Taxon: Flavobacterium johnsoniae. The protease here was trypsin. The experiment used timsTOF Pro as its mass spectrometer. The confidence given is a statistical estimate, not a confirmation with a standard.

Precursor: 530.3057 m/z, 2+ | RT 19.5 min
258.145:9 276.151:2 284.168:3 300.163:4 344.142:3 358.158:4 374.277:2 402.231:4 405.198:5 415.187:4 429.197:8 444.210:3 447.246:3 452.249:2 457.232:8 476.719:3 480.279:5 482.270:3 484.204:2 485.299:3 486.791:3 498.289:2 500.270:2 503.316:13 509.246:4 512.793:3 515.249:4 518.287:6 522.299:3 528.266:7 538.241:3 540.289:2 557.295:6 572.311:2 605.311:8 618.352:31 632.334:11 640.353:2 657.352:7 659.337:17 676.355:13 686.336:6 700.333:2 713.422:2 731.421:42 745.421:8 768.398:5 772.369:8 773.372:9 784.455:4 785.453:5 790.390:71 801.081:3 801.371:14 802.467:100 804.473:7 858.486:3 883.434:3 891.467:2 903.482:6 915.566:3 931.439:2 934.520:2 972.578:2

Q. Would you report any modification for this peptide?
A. Modifications to report: none.

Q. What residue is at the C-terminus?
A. K (lysine).

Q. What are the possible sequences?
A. {"SGIAIDEVKK": "99%"}

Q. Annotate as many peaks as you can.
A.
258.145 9 b(3)
276.151 2 ?
284.168 3 ?
300.163 4 ?
344.142 3 ?
358.158 4 ?
374.277 2 y(3)
402.231 4 ?
405.198 5 ?
415.187 4 ?
429.197 8 internal AIDE
444.210 3 ?
447.246 3 ?
452.249 2 ?
457.232 8 internal IDEV
476.719 3 ?
480.279 5 ?
482.270 3 ?
484.204 2 ?
485.299 3 ?
486.791 3 y(9)++
498.289 2 ?
500.270 2 ?
503.316 13 y(4)
509.246 4 ?
512.793 3 ?
515.249 4 ?
518.287 6 ?
522.299 3 ?
528.266 7 ?
538.241 3 ?
540.289 2 ?
557.295 6 b(6)
572.311 2 ?
605.311 8 ?
618.352 31 y(5)
632.334 11 ?
640.353 2 ?
657.352 7 ?
659.337 17 ?
676.355 13 ?
686.336 6 b(7)
700.333 2 ?
713.422 2 y(6)-H2O
731.421 42 y(6)
745.421 8 ?
768.398 5 ?
772.369 8 ?
773.372 9 ?
784.455 4 y(7)-H2O
785.453 5 y(7)-NH3
790.390 71 ?
801.081 3 ?
801.371 14 ?
802.467 100 y(7)
804.473 7 ?
858.486 3 ?
883.434 3 ?
891.467 2 ?
903.482 6 ?
915.566 3 y(8)
931.439 2 ?
934.520 2 ?
972.578 2 y(9)
Likely interfering peptide: GTINASLEEK/2 at m/z 531.28, with 405.198: y(3), 518.287: y(4), 605.311: y(5), 676.355: y(6), 903.482: y(8)